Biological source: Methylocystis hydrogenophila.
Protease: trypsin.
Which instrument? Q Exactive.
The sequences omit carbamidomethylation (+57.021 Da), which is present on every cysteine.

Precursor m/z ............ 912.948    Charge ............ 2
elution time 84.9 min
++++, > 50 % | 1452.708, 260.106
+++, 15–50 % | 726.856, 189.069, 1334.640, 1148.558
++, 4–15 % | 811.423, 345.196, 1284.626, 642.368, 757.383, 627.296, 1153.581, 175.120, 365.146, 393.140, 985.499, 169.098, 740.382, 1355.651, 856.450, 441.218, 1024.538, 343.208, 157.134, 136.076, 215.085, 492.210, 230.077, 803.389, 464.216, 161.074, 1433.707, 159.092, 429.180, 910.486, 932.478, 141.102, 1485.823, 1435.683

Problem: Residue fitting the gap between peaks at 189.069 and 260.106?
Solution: They sit 71.037 apart, and that matches alanine (A) (residue mass 71.037).

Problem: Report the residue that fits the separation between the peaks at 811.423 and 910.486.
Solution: A residue mass of 99.068, that of valine (V), matches the observed gap of 99.063.

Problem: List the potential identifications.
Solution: GMAIPAMENVALWHER 99%

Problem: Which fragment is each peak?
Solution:
ion	m/z
y_1	175.12
y_3	441.22
y_4	627.30
y_5	740.38
y_6	811.42
y_7	910.49
y_8	1024.54
y_9	1153.58
y_10	1284.63
y_11	1355.65
y_12	1452.71
y_12 2+	726.86
b_2	189.07
b_3	260.11
y_12-NH3	1435.68
a_2	161.07
internal PA-CO	141.10
internal PA	169.10
internal PAME	429.18
imm(W)	159.09